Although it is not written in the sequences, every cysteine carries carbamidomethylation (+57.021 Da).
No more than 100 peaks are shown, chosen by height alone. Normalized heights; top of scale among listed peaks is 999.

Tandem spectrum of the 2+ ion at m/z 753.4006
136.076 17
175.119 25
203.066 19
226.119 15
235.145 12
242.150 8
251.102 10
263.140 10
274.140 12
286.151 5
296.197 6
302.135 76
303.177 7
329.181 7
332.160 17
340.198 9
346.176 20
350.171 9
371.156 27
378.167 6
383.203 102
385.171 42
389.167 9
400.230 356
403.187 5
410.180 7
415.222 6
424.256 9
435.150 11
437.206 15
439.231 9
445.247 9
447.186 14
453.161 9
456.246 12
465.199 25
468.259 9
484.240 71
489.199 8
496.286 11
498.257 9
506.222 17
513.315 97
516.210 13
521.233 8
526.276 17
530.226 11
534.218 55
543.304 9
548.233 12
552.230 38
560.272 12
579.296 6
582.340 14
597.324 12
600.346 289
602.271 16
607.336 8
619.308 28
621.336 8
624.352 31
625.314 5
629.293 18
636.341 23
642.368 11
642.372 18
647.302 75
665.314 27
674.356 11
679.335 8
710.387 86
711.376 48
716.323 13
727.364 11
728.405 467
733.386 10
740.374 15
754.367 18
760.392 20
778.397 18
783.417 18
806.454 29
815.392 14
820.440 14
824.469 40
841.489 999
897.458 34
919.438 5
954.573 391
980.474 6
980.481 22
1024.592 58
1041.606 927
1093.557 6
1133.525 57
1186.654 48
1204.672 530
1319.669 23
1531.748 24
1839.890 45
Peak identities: imm(Y) (136.076), y1 (175.119), b2 (203.066), int PQ (226.119), int VY-CO (235.145), int LQ (242.150), int YS (251.102), int VY (263.140), a3 (274.140), y2-NH3 (286.151), b3 (302.135), y2 (303.177), int LQS (329.181), int VYS-H2O (332.160), int VYS (350.171), int DVY (378.167), y3-NH3 (383.203), y3 (400.230), a4 (437.206), b4-H2O (447.186), b4 (465.199), y4-NH3 (496.286), y4 (513.315), b5-H2O (534.218), b5 (552.230), y5-H2O (582.340), y5 (600.346), b6-H2O (647.302), b6 (665.314), y6-NH3 (711.376), y6 (728.405), b7-H2O (760.392), b7 (778.397), y7-NH3 (824.469), y7 (841.489), y8 (954.573), y9 (1041.606), y10-H2O (1186.654), y10 (1204.672)
Assignment: SDVYSILQSIPQR
Chance of being right: 99%
Mods: none; Elemental formula: C66H108N18O22; Matched intensity: 82%; Bonds covered: 11 of 12; Taxon: Homo sapiens; Observed mass: 1504.787 Da; Residues the ladder does not order: S1-D2

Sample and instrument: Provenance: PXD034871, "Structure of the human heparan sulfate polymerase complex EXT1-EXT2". Organism(s): Homo sapiens. Proteins were cut into peptides with trypsin. Mass spectrometer: Q Exactive.